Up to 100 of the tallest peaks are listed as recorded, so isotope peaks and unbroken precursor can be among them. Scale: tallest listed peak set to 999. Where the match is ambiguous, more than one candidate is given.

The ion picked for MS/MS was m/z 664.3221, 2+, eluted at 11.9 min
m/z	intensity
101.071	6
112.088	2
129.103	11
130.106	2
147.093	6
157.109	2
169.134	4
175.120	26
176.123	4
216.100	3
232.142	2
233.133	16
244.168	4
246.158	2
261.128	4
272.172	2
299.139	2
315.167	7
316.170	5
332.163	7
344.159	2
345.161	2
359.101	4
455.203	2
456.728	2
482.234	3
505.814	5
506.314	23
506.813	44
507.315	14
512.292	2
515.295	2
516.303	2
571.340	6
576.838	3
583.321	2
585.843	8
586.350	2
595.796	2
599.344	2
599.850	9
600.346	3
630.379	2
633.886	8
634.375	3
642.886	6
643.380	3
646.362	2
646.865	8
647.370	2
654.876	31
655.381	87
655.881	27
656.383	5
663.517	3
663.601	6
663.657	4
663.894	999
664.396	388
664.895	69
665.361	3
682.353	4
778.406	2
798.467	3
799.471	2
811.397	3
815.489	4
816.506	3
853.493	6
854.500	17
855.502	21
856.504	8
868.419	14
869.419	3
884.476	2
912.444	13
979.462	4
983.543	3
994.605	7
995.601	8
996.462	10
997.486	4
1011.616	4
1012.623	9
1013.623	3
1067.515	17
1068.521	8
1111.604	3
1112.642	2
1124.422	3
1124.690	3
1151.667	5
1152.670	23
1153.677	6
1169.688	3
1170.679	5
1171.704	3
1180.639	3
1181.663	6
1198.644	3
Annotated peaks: 175.120: y1 | 232.142: y2 | 482.234: y4 | 682.353: y6 | 811.397: y7 | 868.419: y8 | 1067.515: y10 | 261.128: b2 | 332.163: b3 | 157.109: y1-H2O | 979.462: y9-NH3 | 233.133: a2 | 101.071: Imm-Q | 112.088: Imm-R-NH3 | 176.123: y1 M+1 | 869.419: y8 M+1 | 1068.521: y10 M+1
Peptide call: M[+15.9949]IAQGETVSYGR
Probability: 99%
Also possible: none
PTMs: oxidation on M1 | Molecular formula: C55H90N16O20S | Intensity explained: 6% | Organism: Acididesulfobacillus acetoxydans | Observed mass: 1326.630 Da

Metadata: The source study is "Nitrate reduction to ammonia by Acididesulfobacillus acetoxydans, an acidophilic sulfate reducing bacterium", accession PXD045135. Source species: Acididesulfobacillus acetoxydans. Protease: trypsin. The instrument was Orbitrap Exploris 480, and the fragmentation method was HCD.